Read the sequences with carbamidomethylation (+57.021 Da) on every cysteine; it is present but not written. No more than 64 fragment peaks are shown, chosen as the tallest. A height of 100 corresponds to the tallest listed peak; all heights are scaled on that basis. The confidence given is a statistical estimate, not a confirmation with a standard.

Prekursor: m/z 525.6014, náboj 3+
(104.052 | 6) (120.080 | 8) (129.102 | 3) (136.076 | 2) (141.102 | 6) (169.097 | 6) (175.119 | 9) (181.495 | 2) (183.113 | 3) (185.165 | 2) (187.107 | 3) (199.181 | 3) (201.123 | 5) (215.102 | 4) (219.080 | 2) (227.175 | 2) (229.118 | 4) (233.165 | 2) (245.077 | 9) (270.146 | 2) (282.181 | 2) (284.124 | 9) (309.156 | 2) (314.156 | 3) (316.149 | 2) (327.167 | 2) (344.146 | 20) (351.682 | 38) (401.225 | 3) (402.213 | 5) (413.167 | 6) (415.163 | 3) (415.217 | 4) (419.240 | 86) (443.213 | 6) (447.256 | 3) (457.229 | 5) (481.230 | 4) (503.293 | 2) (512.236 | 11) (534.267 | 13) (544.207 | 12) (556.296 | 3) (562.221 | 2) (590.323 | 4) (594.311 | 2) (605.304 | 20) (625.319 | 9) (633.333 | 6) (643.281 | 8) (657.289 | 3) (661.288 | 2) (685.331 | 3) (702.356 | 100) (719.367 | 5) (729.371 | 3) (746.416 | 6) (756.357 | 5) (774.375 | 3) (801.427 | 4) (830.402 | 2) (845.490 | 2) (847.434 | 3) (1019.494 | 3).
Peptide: VDEVLSMVPADPFR
Assignment confidence: 99%
PTMs: none
Molecular formula: C70H111N17O22S
Matched intensity: 77%
Source protein: Dense granule protein GRA12 (GRA12, S8GHD8)
Protein positions: 252-265
Neutral mass: 1573.782 Da
Order not shown by the fragments: V1-D2, S6-M7, P12-F13
Peak labels: y6 = 702.356, y3 = 419.240, y6^2+ = 351.682, y5 = 605.304, b3 = 344.146, y4 = 534.267, internal-PAD = 284.124, internal-DE = 245.077, y1 = 175.119, b6-H2O = 625.319, Imm-F = 120.080, b4 = 443.213, internal-PA-CO = 141.102, internal-PA = 169.097, Imm-M = 104.052, y3-NH3 = 402.213, internal-DEVL = 457.229, b7-H2O = 756.357, internal-LS = 201.123, b2 = 215.102, y7 = 801.427, internal-EV = 229.118, a4 = 415.217, b5 = 556.296, y9 = 1019.494, b7 = 774.375, a2 = 187.107, internal-LS-H2O = 183.113, y6-NH3 = 685.331, internal-SM = 219.080, a3 = 316.149

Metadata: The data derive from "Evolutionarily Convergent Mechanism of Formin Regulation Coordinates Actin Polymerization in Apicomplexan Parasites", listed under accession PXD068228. Species sampled: Toxoplasma gondii ME49. Bead-bound proteins boiled in reducing buffer, partly separated on 12% Bis-Tris gel, Coomassie-stained, excised, reduced, alkylated, trypsin-digested in gel; 2 h C18 nanoLC on Orbitrap Eclipse, data-dependent HCD MS2. Sample conditions: strain: ME49; extract: in-gel tryptic digest. Proteins were proteolysed with trypsin. Spectrometer: Orbitrap Eclipse.